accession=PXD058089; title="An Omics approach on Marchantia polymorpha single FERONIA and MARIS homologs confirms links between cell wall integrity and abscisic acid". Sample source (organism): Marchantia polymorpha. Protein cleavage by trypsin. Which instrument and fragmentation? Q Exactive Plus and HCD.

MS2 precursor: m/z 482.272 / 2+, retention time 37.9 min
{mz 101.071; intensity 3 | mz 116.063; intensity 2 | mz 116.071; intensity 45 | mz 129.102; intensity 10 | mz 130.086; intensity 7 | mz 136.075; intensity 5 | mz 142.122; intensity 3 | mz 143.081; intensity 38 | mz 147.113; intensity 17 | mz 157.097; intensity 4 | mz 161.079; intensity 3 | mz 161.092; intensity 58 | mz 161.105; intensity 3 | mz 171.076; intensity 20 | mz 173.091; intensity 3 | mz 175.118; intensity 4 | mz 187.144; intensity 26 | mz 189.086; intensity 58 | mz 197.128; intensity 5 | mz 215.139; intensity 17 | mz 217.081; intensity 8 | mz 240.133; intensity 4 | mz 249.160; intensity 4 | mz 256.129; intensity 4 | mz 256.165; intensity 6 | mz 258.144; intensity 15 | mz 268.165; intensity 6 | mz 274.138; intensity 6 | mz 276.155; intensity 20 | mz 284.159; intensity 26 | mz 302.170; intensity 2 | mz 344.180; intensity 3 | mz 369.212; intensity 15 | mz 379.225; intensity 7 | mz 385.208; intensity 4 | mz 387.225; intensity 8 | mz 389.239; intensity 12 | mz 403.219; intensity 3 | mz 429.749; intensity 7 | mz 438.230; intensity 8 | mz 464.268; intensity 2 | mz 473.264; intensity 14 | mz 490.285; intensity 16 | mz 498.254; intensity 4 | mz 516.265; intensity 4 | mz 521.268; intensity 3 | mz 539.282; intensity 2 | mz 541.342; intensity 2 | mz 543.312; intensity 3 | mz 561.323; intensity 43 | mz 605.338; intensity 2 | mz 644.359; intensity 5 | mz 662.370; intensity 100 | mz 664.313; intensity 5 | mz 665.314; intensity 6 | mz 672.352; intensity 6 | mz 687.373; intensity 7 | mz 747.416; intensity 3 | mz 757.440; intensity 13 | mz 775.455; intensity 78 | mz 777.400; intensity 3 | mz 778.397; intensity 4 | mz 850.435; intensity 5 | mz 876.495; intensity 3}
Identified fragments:
| m/z | ion |
|---|---|
| 147.11 | y1 +K |
| 276.16 | y2 +E |
| 389.24 | y3 +I |
| 490.29 | y4 +T |
| 561.32 | y5 +A |
| 662.37 | y6 +T |
| 775.46 | y7 +L |
| 876.50 | y8 +T |
| 189.09 | b2 +ST |
| 302.17 | b3 +L |
| 403.22 | b4 +T |
| 129.10 | y1-H2O |
| 130.09 | y1-NH3 |
| 258.14 | y2-H2O |
| 543.31 | y5-H2O |
| 644.36 | y6-H2O |
| 757.44 | y7-H2O |
| 379.23 | y7-H2O²⁺ |
| 429.75 | y8-H2O²⁺ |
| 171.08 | b2-H2O |
| 284.16 | b3-H2O |
| 385.21 | b4-H2O |
| 161.09 | a2 |
| 473.26 | precursor-H2O²⁺ |
| 173.09 | internal TA |
| 187.14 | internal TL-CO |
| 197.13 | internal TL-H2O |
| 215.14 | internal TL |
| 256.13 | internal TAT-H2O |
| 274.14 | internal TAT |
| 344.18 | internal TIE |
| 387.23 | internal TLTA |
Matches:
1. STLTATIEK, very strong, 99%
Mods: none
Formula: C41H74N10O16
Calculated monoisotopic mass: 962.5284 Da
Explained intensity: 74%
Backbone bonds with an ion: 8 of 8